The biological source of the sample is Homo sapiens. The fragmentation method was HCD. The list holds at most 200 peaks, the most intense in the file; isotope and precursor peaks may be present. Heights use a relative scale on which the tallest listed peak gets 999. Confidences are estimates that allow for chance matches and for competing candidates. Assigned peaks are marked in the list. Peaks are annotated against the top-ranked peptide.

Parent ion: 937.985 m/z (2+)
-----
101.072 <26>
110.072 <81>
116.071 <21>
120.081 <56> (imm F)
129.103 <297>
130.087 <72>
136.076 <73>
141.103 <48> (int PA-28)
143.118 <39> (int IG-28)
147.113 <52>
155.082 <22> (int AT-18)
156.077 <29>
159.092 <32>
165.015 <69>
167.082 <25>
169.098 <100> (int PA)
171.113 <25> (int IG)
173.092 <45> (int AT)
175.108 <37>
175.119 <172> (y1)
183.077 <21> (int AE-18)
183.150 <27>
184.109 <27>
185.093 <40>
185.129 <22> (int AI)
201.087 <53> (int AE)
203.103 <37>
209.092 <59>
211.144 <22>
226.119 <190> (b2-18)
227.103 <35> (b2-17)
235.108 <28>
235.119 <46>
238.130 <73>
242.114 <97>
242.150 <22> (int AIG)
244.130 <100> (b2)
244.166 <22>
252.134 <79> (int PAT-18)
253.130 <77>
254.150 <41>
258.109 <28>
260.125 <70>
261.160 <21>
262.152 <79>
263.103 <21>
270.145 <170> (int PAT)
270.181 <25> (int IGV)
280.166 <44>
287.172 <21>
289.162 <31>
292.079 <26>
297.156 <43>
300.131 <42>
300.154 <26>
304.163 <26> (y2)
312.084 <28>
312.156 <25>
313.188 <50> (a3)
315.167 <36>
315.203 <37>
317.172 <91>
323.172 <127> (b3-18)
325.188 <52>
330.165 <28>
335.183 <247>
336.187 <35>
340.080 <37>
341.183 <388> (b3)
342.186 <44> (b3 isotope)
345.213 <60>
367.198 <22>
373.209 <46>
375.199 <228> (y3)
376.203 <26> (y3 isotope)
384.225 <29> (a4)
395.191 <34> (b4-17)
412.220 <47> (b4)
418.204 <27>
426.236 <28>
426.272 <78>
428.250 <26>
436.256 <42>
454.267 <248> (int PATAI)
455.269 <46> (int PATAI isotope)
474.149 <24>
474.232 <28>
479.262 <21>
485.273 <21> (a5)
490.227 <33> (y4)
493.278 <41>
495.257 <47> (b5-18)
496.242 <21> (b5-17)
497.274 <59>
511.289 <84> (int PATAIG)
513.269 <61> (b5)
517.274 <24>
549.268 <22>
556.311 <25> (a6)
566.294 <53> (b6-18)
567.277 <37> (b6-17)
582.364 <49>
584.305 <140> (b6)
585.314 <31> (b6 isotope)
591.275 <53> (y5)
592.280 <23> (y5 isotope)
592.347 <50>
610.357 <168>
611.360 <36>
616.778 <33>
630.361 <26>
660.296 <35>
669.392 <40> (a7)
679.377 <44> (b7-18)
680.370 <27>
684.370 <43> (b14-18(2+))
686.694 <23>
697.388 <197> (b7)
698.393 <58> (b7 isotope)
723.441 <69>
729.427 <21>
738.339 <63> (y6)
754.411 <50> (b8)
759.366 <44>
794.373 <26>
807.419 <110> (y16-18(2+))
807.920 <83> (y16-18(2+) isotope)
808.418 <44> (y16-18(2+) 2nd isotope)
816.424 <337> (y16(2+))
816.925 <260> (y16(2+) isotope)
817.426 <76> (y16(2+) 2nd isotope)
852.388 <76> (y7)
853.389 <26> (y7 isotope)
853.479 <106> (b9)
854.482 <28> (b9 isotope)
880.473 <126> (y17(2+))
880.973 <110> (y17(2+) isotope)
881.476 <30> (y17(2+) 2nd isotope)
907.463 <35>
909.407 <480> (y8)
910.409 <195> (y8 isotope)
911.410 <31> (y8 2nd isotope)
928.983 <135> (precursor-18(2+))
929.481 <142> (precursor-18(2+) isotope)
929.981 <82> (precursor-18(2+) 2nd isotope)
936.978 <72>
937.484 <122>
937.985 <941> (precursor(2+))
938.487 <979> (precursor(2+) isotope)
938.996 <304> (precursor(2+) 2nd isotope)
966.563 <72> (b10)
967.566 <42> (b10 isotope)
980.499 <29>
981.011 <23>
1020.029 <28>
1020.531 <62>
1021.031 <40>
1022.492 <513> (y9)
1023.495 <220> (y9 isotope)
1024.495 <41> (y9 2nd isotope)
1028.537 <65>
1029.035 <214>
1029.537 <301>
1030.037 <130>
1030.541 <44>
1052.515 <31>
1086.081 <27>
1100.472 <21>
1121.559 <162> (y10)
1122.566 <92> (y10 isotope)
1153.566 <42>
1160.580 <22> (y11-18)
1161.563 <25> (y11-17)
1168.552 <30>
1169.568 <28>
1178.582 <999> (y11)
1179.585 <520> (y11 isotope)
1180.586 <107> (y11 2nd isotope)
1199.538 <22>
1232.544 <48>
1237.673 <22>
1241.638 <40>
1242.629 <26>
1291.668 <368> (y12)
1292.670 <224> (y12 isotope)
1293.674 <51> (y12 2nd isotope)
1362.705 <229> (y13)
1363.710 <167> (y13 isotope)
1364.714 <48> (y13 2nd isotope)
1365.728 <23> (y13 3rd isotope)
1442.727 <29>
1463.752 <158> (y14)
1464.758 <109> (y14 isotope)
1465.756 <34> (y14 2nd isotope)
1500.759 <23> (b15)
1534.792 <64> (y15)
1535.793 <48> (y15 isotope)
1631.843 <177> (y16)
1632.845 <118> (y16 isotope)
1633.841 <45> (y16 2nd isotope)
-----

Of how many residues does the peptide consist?
18 residues long.

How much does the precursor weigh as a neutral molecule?
By the relation M = (m/z − 1.00728) × 2, M is 1873.955 Da.

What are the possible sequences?
- DKPATAIGVIGNFTDAER [very high, 99%]

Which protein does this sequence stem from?
Kinesin-1 heavy chain (KIF5B, P33176), residues 401 to 418.

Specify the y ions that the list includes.
y1, y2, y3, y4, y5, y6, y7, y8, y9, y10, y11, y12, y13, y14, y15, y16 and y17.

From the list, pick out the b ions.
b2, b3, b4, b5, b6, b7, b8, b9, b10 and b15.

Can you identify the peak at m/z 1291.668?
Identity of m/z 1291.668: y12 - the last 12 residues (IGVIGNFTDAER), charge 1+.